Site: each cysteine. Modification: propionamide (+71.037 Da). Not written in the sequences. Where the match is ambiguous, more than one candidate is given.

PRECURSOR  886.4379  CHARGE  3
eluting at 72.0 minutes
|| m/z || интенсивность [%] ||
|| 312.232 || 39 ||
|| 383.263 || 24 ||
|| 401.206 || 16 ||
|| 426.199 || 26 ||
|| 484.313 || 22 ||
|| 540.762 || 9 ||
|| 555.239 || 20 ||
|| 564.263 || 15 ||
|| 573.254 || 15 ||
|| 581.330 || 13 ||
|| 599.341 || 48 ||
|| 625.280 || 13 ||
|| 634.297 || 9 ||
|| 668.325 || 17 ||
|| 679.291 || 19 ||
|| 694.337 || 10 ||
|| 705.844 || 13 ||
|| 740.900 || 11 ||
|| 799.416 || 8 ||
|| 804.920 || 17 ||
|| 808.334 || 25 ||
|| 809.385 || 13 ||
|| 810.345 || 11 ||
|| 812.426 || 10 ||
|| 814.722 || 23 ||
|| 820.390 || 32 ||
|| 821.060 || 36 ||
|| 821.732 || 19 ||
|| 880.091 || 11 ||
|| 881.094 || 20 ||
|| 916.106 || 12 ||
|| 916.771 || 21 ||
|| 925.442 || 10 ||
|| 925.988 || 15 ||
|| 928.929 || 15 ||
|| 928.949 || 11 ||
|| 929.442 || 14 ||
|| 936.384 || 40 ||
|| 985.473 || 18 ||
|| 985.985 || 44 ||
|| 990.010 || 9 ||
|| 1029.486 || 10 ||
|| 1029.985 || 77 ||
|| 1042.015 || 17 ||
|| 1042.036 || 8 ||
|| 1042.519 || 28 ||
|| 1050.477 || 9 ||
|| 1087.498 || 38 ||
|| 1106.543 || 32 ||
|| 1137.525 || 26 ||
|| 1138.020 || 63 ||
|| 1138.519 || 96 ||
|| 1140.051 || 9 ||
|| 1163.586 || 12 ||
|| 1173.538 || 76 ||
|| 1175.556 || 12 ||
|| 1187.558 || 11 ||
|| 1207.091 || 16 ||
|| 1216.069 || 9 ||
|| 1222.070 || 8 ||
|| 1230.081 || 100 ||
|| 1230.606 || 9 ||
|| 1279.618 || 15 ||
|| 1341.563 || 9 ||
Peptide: VVLATDPDADRLAAAELQEN[Deamidated]GCWK
Confidence: high, 98%
Close rivals: none
Chemical formula: C114H181N31O40S
Mass error: +4.4 ppm
Intensity explained: 54%
Bonds covered: 12 of 23
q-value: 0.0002
Species: Homo sapiens
Order taken from the database: P7-A14, A15-E16, G21-K24
Ions assigned:
b3 312.232
b4 383.263
int LATD 401.206
b5 484.313
y4 564.263
b6-H2O 581.330
b6 599.341
y10++ 625.280
y5 679.291
b16++ 804.920
y6 808.334
y22+++ 820.390
y7 936.384
b19++ 990.010
y18++ 1029.985
y19++ 1087.498
y20++ 1138.020
y20++ isotope 1138.519
y21++ 1173.538
y22++ 1230.081
y23++ 1279.618

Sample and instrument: The origin of the sample is Homo sapiens. Sample conditions: material: cerebral cortex; clinical group: chronic traumatic encephalopathy; extract: sarkosyl-insoluble fraction. The digest was prepared with trypsin. Which instrument? timsTOF Pro.